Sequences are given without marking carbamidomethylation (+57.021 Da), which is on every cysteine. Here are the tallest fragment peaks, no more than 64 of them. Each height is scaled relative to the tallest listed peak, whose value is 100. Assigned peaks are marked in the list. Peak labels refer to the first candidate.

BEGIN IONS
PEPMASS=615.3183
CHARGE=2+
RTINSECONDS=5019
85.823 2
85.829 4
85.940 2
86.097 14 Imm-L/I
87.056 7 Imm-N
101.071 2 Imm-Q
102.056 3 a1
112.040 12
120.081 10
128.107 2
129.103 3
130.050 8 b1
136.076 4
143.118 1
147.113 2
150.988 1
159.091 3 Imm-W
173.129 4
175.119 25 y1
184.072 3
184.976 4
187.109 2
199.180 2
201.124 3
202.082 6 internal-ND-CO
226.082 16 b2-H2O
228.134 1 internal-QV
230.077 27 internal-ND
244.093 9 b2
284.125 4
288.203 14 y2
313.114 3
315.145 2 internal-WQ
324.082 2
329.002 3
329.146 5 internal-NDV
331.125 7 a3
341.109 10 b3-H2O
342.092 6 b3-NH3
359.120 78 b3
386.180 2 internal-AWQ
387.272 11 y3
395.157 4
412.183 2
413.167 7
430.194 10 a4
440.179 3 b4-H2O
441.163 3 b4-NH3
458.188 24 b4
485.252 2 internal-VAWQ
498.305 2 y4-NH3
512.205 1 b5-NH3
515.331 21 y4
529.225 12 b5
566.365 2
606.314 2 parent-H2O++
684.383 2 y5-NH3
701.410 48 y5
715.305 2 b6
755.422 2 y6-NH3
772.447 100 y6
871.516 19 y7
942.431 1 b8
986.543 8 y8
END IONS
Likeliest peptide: (ac)-SNDVAWQVIR
Confidence: 99%
Modified residues: acetylation on the N-terminus
Calculated monoisotopic mass: 1228.6200 Da
Precursor error: +1.6 ppm
Share of listed intensity explained: 86%
Bond coverage: 9 of 9
Organism: Pristionchus pacificus

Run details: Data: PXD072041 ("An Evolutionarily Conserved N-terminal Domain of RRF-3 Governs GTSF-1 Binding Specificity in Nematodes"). Organisms in this study: Caenorhabditis briggsae and Pristionchus pacificus. Gravid adult lysate immunoprecipitation; short SDS-PAGE run, in-gel trypsin digestion, StageTip desalting; nano-LC C18 94 min gradient on Q Exactive Plus, top 10 data-dependent acquisition, label-free quantification with MaxQuant. Sample conditions: material: whole animals (gravid adults); genotype: wild type; treatment: IgG control (rabbit IgG); time: adult; extract: immunoprecipitation. The proteins had been digested by trypsin. Precursors were fragmented using HCD; instrument: Q Exactive Plus.